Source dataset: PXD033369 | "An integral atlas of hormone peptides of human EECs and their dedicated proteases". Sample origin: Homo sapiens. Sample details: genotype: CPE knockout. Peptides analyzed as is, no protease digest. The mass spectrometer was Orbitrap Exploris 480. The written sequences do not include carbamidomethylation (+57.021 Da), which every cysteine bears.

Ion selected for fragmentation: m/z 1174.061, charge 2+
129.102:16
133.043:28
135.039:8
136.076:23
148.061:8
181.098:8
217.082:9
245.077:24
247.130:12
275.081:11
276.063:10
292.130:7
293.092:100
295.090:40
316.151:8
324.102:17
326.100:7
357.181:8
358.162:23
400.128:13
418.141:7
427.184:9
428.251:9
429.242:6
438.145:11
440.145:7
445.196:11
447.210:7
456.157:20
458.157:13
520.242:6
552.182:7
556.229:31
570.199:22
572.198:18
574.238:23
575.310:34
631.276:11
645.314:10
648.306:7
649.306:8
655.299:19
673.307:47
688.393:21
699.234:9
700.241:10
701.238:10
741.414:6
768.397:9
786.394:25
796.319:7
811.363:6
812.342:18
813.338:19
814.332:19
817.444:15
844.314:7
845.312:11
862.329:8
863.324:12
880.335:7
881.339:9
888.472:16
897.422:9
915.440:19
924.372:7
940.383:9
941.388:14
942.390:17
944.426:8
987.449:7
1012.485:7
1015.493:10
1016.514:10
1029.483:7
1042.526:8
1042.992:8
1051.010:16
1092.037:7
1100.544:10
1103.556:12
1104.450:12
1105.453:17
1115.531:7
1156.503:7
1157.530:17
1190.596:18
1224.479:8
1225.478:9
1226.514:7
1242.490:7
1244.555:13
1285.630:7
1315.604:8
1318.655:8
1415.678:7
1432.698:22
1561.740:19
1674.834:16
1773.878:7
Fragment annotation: y1 at 148.061, y2 at 247.130, y4 at 447.210, y5 at 575.310, y6 at 688.393, y7 at 817.444, y8 at 888.472, y9 at 1016.514, y10 at 1103.556, y11 at 1190.596, y12 at 1318.655, y13 at 1432.698, y14 at 1561.740, y15 at 1674.834, y16 at 1773.878, b2 at 245.077, b3 at 358.162, b4 at 445.196, b5 at 574.238, b6 at 673.307, b7 at 786.394, b8 at 915.440, b9 at 1029.483, b10 at 1157.530, b11 at 1244.555, b18(2+) at 1015.493, b19(2+) at 1051.010, b20(2+) at 1100.544, y13-NH3 at 1415.678, b4-H2O at 427.184, b5-H2O at 556.229, b6-H2O at 655.299, b8-H2O at 897.422, b20-NH3(2+) at 1092.037, a2 at 217.082, a6 at 645.314, int SEV at 316.151, int LEN at 357.181, int KEAV at 428.251
Potential peptides:
  DELSEVLENQSSQAELKEAVE (firm)
Mods: none | Explained intensity: 44% | Bonds covered: 19 of 20 | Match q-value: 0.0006 | From protein: Chromogranin-A (CHGA, P10645) | Precursor neutral mass: 2346.107 Da